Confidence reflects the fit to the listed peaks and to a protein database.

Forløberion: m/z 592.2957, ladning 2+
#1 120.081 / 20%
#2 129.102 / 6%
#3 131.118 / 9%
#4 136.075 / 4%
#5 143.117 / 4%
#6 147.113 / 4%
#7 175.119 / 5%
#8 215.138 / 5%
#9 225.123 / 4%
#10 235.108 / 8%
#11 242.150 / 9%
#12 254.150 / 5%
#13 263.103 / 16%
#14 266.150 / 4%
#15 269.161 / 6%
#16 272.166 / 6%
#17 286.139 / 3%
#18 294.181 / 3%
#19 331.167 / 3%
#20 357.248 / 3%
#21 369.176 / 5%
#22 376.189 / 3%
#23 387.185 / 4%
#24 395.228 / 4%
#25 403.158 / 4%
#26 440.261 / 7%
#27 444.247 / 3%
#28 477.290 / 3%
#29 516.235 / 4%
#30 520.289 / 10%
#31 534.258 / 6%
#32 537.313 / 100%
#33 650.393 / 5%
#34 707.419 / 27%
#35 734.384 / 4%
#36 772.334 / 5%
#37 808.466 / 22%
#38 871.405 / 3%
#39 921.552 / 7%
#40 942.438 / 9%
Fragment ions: immonium F 120.081, y1-H2O 129.102, y1 147.113, b2-NH3 225.123, b2 242.150, y2 294.181, y3 395.228, y6 772.334, y7 871.405, y8 942.438
Top candidate: LQAVDMMTFK (99%)
Mods: none
Theoretical neutral mass: 1182.5777 Da
Precursor mass error: -0.7 ppm
Share of listed intensity explained: 19%
Bonds covered: 6 of 9
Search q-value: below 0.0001
Neutral mass: 1182.577 Da
Stretches of unproven order: L1-Q2, D5-M7
Likely also present: FDLTGIPPAPR [z=2] - y1 175.119, b2 263.103, b3 376.189, y4 440.261, b5 534.258, y5 537.313, y6 650.393, y7 707.419, y8 808.466, y9 921.552

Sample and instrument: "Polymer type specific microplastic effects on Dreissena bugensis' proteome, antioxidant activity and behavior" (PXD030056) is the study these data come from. Species sampled: Dreissena rostriformis bugensis. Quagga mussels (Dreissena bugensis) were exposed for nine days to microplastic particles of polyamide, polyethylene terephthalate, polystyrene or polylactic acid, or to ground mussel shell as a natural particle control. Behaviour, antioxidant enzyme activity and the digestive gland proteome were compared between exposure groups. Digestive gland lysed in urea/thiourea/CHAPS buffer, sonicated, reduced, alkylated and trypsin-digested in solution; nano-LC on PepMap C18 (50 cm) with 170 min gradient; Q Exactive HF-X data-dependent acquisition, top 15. The peptides come from proteins digested with trypsin. Data were collected on Q Exactive HF-X.